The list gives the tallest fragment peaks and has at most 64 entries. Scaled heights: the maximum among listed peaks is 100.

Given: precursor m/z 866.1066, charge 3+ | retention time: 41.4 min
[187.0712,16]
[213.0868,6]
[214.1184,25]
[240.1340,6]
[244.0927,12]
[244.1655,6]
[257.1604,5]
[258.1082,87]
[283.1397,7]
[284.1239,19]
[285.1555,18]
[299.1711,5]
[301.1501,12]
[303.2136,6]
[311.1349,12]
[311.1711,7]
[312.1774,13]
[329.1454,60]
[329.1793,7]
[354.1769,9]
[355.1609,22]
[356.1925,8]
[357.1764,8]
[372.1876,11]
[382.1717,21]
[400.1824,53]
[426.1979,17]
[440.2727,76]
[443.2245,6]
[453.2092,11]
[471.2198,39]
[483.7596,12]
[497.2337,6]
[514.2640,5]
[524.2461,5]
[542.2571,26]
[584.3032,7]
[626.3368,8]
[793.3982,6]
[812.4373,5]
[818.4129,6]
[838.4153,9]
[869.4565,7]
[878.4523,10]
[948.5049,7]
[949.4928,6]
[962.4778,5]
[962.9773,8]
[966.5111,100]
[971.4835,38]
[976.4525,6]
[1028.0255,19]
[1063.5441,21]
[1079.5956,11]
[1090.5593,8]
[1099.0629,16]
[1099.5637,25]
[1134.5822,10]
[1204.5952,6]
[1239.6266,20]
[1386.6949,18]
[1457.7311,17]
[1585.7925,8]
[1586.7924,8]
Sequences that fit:
  AADAAAAIGEGLQAFC[Carbamidomethyl]IPGSVADHRK: 99%
Modified residues: carbamidomethylation on C16
Chemical formula: C111H178N34O36S
Monoisotopic mass: 2595.2864 Da
Intensity explained: 84%
Cleavages seen: 18 of 25
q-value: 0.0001
Protein: GGGtGRT protein (RIL182_01792, C7GFG3)
Species: Roseburia intestinalis
Residues whose order the peaks leave open: A1-D3, G9-E10, G11-L12, S20-V21, A22-D23, R25-K26
Assignments:
int AD	187.0712
int AAA	214.1184
int GEG	244.0927
b3	258.1082
int AAAA	285.1555
int GLQ	299.1711
a4	301.1501
y2	303.2136
b4-18	311.1349
b4	329.1454
int IGEG	357.1764
a5	372.1876
b5-18	382.1717
b5	400.1824
y3	440.2727
a6	443.2245
b6-18	453.2092
b6	471.2198
y9^2	483.7596
a7	514.2640
b7-18	524.2461
b7	542.2571
y5	626.3368
y14^2	793.3982
y7	812.4373
y8	869.4565
y16^2	878.4523
y9-18	948.5049
y9-17	949.4928
y18-18^2	962.4778
y18-17^2	962.9773
y9	966.5111
y18^2	971.4835
y19^2	1028.0255
y20^2	1063.5441
y10	1079.5956
y21-17^2	1090.5593
y21^2	1099.0629
y21^2 isotope	1099.5637
y22^2	1134.5822
y11	1239.6266
y12	1386.6949
y13	1457.7311
y14	1585.7925
y14 isotope	1586.7924

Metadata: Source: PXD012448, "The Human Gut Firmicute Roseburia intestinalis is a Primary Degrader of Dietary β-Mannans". Sample source (organism): Roseburia intestinalis L1-82. The sample: strain: L1-82; genome: PRJNA30005; medium: YCFA with 0.5% glucose; time: mid-exponential phase. Digestion: trypsin. Data were collected with HCD fragmentation on Q Exactive.